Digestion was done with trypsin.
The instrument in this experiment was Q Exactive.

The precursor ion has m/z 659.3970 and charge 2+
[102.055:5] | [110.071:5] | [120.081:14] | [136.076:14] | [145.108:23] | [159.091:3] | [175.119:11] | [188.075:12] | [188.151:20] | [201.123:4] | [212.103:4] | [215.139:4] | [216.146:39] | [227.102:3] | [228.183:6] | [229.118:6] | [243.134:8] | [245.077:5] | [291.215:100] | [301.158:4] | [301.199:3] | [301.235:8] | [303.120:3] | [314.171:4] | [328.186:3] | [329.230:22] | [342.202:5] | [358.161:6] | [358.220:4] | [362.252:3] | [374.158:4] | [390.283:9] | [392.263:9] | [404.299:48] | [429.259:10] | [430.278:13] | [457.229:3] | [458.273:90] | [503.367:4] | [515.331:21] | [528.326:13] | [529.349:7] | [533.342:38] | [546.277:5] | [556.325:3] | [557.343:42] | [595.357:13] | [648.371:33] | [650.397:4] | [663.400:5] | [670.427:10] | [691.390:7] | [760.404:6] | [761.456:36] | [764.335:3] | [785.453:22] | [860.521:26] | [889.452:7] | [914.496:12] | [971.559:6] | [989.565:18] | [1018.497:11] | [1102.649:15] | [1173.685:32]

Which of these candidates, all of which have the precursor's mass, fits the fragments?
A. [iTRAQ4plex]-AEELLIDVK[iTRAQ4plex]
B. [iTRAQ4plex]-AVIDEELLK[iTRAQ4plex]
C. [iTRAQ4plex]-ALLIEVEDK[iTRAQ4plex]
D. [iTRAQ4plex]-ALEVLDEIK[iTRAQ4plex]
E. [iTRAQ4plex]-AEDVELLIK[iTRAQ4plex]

D, which is [iTRAQ4plex]-ALEVLDEIK[iTRAQ4plex]. Tally of matched b and y ions: 4 for A, 5 for B, 5 for C, 15 for D and 5 for E.

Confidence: near certain
Peak annotations: 102.055: immonium E, 145.108: cleaved tag, 188.151: a1, 201.123: internal EV-CO, 215.139: internal LE-CO, 216.146: b1, 229.118: internal EV, 243.134: internal LE, 245.077: internal DE, 291.215: y1, 301.235: a2, 328.186: internal VLD, 329.230: b2, 342.202: internal LEV, 358.161: internal LDE, 404.299: y2, 430.278: a3, 457.229: internal EVLD, 458.273: b3, 515.331: y3-H2O, 529.349: a4, 533.342: y3, 557.343: b4, 648.371: y4, 650.397: precursor-H2O++, 670.427: b5, 761.456: y5, 785.453: b6, 860.521: y6, 914.496: b7, 971.559: y7-H2O, 989.565: y7, 1102.649: y8